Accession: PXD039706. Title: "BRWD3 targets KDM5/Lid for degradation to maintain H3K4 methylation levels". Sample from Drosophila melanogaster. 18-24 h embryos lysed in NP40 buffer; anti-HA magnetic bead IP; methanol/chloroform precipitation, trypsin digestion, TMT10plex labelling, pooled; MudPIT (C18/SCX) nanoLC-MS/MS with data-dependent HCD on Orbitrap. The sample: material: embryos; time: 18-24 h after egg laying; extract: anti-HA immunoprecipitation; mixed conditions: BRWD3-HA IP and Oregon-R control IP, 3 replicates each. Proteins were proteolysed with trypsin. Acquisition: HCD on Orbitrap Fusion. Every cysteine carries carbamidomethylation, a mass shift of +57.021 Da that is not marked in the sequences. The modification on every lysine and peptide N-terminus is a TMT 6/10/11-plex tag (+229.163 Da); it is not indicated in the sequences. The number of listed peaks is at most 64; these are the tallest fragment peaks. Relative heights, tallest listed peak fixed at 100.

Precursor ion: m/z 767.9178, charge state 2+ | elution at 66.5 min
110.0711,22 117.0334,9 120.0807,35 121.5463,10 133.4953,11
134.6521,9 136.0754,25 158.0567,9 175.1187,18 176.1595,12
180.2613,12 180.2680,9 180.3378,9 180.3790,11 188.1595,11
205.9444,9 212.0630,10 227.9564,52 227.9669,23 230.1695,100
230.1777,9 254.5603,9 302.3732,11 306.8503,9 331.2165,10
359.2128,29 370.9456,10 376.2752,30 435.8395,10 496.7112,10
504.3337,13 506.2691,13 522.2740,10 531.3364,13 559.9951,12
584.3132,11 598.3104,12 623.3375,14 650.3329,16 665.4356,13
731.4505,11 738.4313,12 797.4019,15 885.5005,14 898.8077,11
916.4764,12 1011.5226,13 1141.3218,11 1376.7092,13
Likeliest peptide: EYQFFSQK (confidence 99%)
Precursor mass error: -1.5 ppm
Matched intensity: 39%
Bonds covered: 6 of 7
Observed mass: 1533.821 Da
Residues whose order the peaks leave open: F5-S6
Peak assignments:
m/z 230.1695: whole tag
m/z 120.0807: immonium F
m/z 376.2752: y1
m/z 359.2128: b1
m/z 136.0754: immonium Y
m/z 650.3329: b3
m/z 797.4019: b4
m/z 885.5005: y5
m/z 504.3337: y2
m/z 738.4313: y4
m/z 331.2165: a1
m/z 522.2740: b2